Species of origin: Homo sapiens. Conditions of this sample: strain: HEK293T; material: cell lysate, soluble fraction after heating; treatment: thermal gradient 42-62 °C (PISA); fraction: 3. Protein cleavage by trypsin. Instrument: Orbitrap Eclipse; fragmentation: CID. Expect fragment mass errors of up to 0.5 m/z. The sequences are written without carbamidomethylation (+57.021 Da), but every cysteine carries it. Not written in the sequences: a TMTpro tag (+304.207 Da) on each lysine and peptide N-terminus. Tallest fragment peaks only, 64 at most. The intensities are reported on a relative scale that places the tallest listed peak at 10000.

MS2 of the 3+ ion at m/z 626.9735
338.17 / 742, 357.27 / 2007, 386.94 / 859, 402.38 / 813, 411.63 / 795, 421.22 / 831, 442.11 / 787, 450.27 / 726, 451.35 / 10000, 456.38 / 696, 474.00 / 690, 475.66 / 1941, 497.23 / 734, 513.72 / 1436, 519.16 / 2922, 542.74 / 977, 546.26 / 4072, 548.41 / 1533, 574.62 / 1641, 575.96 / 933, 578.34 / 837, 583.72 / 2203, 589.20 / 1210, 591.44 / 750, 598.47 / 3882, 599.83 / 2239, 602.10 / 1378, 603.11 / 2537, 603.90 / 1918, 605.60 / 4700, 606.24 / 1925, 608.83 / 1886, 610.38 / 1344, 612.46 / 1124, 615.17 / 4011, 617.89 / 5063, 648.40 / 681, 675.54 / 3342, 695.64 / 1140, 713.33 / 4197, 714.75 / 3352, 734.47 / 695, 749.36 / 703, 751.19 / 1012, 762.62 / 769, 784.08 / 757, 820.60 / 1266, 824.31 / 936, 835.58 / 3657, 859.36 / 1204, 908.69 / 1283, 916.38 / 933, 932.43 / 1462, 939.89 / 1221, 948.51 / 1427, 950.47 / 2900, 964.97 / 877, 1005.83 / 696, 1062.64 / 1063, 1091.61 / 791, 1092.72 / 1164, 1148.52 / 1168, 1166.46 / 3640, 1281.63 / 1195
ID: QIECDSEDM[Oxidation]K
Match confidence: 99%
Modifications: oxidation on M9 | Elemental formula: C64[13C]14H129N15[15N]4O29S2 | Matched intensity: 48% | Cleavages seen: 8 of 9 | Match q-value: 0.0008 | Taxon: Homo sapiens
Annotated peaks: 338.17 = b3(2+); 357.27 = y3(2+); 451.35 = y1; 456.38 = y5-H2O(2+); 475.66 = b5(2+); 519.16 = b6(2+); 546.26 = b2; 583.72 = b7(2+); 598.47 = y2; 603.11 = y7(2+); 675.54 = b3; 713.33 = y3; 714.75 = b9(2+); 835.58 = b4; 932.43 = b5-H2O; 950.47 = b5; 1148.52 = b7-H2O; 1166.46 = b7; 1281.63 = b8